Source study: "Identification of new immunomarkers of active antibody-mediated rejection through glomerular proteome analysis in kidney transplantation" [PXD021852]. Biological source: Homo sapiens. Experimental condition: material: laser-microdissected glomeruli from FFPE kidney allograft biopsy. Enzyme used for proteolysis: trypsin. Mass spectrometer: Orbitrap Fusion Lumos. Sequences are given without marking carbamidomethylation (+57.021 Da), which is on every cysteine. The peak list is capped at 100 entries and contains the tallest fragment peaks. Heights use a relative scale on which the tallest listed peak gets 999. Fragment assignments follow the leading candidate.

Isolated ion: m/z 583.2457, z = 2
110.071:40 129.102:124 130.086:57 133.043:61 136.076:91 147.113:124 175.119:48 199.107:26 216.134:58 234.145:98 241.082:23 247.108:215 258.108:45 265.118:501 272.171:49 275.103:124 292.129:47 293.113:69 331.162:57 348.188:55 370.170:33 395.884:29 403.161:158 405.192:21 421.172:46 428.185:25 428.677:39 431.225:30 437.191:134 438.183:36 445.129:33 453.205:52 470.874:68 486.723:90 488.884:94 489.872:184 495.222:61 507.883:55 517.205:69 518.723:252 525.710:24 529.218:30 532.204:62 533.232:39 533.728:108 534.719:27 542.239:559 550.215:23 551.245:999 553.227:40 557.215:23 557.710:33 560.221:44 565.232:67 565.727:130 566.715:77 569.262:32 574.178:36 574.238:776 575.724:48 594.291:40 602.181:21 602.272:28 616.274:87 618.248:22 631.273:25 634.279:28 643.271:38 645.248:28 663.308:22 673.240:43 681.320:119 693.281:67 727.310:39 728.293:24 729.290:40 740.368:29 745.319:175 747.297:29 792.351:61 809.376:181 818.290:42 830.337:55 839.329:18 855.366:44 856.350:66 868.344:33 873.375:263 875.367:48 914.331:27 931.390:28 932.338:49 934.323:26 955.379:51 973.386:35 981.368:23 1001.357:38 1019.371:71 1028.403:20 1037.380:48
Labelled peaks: {"147.11": "y1", "234.15": "y2", "348.19": "y3", "495.22": "y4", "594.29": "y5", "745.32": "y6", "873.38": "y7", "437.19": "y7^2+", "518.72": "y8^2+", "293.11": "b2", "421.17": "b3", "932.34": "b7", "1019.37": "b8", "129.10": "y1-18", "130.09": "y1-17", "216.13": "y2-18", "331.16": "y3-17", "431.23": "y4-64", "681.32": "y6-64", "727.31": "y6-18", "728.29": "y6-17", "809.38": "y7-64", "855.37": "y7-18", "856.35": "y7-17", "405.19": "y7-64^2+", "428.19": "y7-18^2+", "428.68": "y7-17^2+", "486.72": "y8-64^2+", "275.10": "b2-18", "403.16": "b3-18", "868.34": "b7-64", "914.33": "b7-18", "955.38": "b8-64", "1001.36": "b8-18", "265.12": "a2", "551.25": "parent-64^2+", "574.24": "parent-18^2+", "292.13": "YQ internal", "136.08": "imm Y"}
Assignment: EYQEVM[Oxidation]NSK plus a sodium ion in place of a proton (+21.982 Da), site not determined (highly likely, 90%)